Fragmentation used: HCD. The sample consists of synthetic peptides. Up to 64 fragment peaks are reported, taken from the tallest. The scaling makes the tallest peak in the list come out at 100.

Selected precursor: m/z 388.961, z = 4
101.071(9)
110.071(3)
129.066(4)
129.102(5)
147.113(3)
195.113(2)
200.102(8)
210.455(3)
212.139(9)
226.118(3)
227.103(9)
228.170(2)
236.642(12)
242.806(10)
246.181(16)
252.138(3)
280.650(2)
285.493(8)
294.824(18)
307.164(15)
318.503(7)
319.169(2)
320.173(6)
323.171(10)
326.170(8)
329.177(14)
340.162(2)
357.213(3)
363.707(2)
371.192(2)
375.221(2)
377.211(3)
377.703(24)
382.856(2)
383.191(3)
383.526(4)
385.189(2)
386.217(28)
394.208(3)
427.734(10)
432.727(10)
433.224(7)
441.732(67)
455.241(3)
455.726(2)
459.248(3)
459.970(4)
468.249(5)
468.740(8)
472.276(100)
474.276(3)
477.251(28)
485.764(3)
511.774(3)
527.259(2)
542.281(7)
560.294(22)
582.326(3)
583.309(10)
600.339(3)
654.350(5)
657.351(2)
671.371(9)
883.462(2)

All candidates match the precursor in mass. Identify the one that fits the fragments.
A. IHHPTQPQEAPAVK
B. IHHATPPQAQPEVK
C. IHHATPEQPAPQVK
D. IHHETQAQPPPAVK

(B)
Matches (b and y ions) = 3 for A, 19 for B, 8 for C and 3 for D.

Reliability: 99%
Fragment ions:
immonium Q: 101.071
immonium H: 110.071
y1-H2O: 129.102
y1: 147.113
PP internal: 195.113
QA internal: 200.102
PQ internal: 226.118
PE internal: 227.103
y2-H2O: 228.170
y4 2+: 236.642
y2: 246.181
b7 3+: 252.138
b5 2+: 280.650
b8 3+: 294.824
b9 3+: 318.503
b6-H2O 2+: 320.173
PPQ internal: 323.171
PEV internal: 326.170
b6 2+: 329.177
y3-H2O: 357.213
y3: 375.221
b7 2+: 377.703
PPQA internal: 394.208
b8-H2O 2+: 432.727
b8-NH3 2+: 433.224
b8 2+: 441.732
b4: 459.248
b9-H2O 2+: 468.249
b9-NH3 2+: 468.740
y4: 472.276
b9 2+: 477.251
b5-H2O: 542.281
b5: 560.294
y5-H2O: 582.326
y11 2+: 583.309
y5: 600.339
y6-NH3: 654.350
b6: 657.351
y6: 671.371